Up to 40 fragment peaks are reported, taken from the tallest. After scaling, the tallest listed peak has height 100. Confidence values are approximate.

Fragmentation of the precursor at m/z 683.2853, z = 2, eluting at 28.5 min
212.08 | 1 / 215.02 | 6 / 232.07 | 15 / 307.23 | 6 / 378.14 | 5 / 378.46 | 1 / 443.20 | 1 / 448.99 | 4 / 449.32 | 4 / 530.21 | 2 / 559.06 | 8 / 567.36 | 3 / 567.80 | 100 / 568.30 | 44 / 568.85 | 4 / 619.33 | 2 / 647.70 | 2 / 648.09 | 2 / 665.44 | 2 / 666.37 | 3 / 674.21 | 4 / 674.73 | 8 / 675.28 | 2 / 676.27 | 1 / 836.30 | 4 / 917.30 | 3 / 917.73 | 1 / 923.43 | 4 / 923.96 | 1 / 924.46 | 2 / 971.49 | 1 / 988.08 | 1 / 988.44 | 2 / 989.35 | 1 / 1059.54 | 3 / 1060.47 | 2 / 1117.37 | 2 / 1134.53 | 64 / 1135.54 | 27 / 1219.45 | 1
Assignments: 307.23 (y(2) +C[Carbamidomethyl]K), 378.14 (y(3) +A), 448.99 (y(4) +A), 836.30 (y(7) +C[Carbamidomethyl]NL), 923.43 (y(8) +S), 1134.53 (y(10) +PN), 567.80 (y(10)^2), 232.07 (b(2) +AC[Carbamidomethyl]), 530.21 (b(5) +PNS), 917.30 (b(8) +C[Carbamidomethyl]NL), 988.44 (b(9) +A), 1059.54 (b(10) +A), 1219.45 (b(11) +C[Carbamidomethyl]), 1117.37 (y(10)-NH3), 559.06 (y(10)-H2O^2), 215.02 (b(2)-NH3), 674.21 (parent-H2O^2), 989.35 (b(9) M+1), 1060.47 (b(10) M+1), 1135.54 (y(10) M+1)
Suggested sequence: AC[Carbamidomethyl]PNSC[Carbamidomethyl]NLAAC[Carbamidomethyl]K
Chance of being right: 0.99
Elemental formula: C52H88N18O19S3 | Theoretical neutral mass: 1364.5635 Da | Precursor mass error: -5.5 ppm | Explained intensity: 75% | Cleavages seen: 7 of 11 | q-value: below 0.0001 | Protein match: ShKT domain-containing protein (AB1Y20_010548, A0AB34IRD8) | Taxon: Prymnesium parvum | Measured neutral mass: 1364.556 Da | Residues the ladder does not order: A1-C2, P3-N4, C6-L8

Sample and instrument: organism=Prymnesium parvum. Recorded for this sample: strain: 12B1; material: lyophilized cell pellet; extract: tryptic peptides (urea/SDS lysate). Protein cleavage by trypsin. Precursors were fragmented using CID; instrument: Orbitrap Fusion. Low-resolution MS/MS; allow 0.5 m/z on fragment masses.